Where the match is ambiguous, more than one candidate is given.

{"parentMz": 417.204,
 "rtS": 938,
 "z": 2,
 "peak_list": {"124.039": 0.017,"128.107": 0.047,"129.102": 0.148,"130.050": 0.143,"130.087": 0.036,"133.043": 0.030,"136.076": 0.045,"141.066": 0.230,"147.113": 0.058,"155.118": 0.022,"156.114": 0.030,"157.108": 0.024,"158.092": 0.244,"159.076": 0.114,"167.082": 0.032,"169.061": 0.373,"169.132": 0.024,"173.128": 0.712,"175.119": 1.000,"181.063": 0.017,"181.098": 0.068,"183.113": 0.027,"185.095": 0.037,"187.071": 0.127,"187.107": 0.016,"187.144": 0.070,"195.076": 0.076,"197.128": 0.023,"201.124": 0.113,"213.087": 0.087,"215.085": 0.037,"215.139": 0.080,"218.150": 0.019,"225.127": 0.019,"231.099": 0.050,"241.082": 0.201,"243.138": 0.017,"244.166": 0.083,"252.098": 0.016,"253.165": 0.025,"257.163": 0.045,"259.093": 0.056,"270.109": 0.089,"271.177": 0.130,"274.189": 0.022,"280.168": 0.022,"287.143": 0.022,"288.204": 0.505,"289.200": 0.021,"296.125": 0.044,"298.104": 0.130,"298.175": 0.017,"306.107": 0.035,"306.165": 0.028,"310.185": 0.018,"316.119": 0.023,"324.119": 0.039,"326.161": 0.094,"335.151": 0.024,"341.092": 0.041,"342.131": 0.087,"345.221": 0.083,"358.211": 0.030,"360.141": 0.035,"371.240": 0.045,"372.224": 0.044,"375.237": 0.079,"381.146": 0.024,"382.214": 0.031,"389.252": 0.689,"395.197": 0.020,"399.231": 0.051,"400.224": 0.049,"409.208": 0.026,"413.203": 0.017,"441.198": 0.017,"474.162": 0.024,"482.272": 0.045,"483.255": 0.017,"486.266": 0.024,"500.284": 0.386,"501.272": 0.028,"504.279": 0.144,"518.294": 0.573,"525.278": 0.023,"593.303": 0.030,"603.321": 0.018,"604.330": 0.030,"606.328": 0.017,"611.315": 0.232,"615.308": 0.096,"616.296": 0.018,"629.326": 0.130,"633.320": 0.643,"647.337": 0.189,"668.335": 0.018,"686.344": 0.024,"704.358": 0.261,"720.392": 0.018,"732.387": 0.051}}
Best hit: EGEETLR
ID confidence: 99%
PTMs: none
Calculated monoisotopic mass: 832.3927 Da
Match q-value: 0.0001
Protein's organism: Mus musculus
Precursor neutral mass: 832.393 Da
Stretches of unproven order: none
Marked peaks: 157.108: y1-18; 158.092: y1-17; 159.076: a2; 169.061: b2-18; 175.119: y1; 187.071: b2; 187.144: int(TL-28); 197.128: int(TL-18); 213.087: int(ET-18); 215.139: int(TL); 231.099: int(ET); 241.082: int(EE-18); 259.093: int(EE); 271.177: y2-17; 288.204: y2; 298.104: b3-18; 342.131: int(EET-18); 360.141: int(EET); 371.240: y3-18; 372.224: y3-17; 389.252: y3; 500.284: y4-18; 501.272: y4-17; 518.294: y4; 629.326: y5-18; 647.337: y5; 686.344: y6-18; 704.358: y6

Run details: Sample organism: Mus musculus. Protease: trypsin. MS2 spectra: HCD, acquired on Orbitrap Fusion Lumos.